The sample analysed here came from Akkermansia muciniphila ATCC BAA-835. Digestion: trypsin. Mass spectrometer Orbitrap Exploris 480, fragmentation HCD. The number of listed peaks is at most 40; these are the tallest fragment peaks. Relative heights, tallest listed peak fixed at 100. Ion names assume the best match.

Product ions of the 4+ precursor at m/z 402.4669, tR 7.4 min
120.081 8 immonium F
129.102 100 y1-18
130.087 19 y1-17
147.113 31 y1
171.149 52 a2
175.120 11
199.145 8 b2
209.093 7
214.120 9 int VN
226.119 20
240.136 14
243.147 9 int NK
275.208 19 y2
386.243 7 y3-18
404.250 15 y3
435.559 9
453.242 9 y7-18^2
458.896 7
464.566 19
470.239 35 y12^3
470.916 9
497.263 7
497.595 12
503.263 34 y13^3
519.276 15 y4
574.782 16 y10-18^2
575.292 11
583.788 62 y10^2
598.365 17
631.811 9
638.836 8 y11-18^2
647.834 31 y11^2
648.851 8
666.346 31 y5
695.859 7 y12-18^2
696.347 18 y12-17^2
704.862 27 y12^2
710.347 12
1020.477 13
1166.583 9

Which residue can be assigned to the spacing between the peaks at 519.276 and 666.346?
With a residue mass of 147.068, phenylalanine (F) matches the gap of 147.070.

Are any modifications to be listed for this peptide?
No, nothing to report.

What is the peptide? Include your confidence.
VVNKGGEEKFDEKK
Estimated probability: 0.99

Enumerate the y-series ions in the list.
y1, y2, y3, y4, y5, y10, y11, y12 and y13.

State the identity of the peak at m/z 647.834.
m/z 647.834 = y11^2; the last 11 residues (KGGEEKFDEKK), charge 2+.